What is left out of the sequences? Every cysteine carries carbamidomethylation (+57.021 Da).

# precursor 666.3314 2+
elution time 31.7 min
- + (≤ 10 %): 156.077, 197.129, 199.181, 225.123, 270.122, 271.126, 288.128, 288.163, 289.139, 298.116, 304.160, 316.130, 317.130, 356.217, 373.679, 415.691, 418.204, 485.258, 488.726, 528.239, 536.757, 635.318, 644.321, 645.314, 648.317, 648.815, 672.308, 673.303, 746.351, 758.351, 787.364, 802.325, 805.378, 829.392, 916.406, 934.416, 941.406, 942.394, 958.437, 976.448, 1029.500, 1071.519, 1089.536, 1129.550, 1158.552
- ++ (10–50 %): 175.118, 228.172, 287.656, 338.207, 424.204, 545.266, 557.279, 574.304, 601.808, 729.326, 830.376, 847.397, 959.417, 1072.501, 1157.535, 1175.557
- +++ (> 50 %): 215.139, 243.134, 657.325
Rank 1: ELLETGDNRER, 99%
Calculated mass: 1330.6477 Da
Precursor mass error: +0.4 ppm
Bonds covered: 8 of 10
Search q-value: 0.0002
From protein: Proenkephalin-A (PENK, P01210)
Organism: Homo sapiens
Precursor neutral mass: 1330.648 Da
Peak assignments: 175.118 y(1), 215.139 a(2), 225.123 b(2)-H2O, 243.134 b(2), 304.160 y(2), 338.207 b(3)-H2O, 356.217 b(3), 373.679 y(6)++, 415.691 y(7)-NH3++, 424.204 y(7)++, 485.258 b(4), 488.726 y(8)++, 536.757 y(9)-NH3++, 545.266 y(9)++, 557.279 y(4)-NH3, 574.304 y(4), 601.808 y(10)++, 657.325 prec-H2O++, 672.308 y(5)-NH3, 729.326 y(6)-NH3, 746.351 y(6), 758.351 b(7), 829.392 y(7)-H2O, 830.376 y(7)-NH3, 847.397 y(7), 958.437 y(8)-H2O, 959.417 y(8)-NH3, 976.448 y(8), 1071.519 y(9)-H2O, 1072.501 y(9)-NH3, 1129.550 a(10), 1157.535 b(10)

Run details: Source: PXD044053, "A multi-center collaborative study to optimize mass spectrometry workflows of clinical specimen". Organism(s): Homo sapiens. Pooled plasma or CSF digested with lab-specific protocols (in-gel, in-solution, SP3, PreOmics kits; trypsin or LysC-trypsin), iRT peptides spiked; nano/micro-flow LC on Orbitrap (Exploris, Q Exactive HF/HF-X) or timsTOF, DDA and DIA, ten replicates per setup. The proteins were cleaved with trypsin. The spectra were recorded with HCD fragmentation.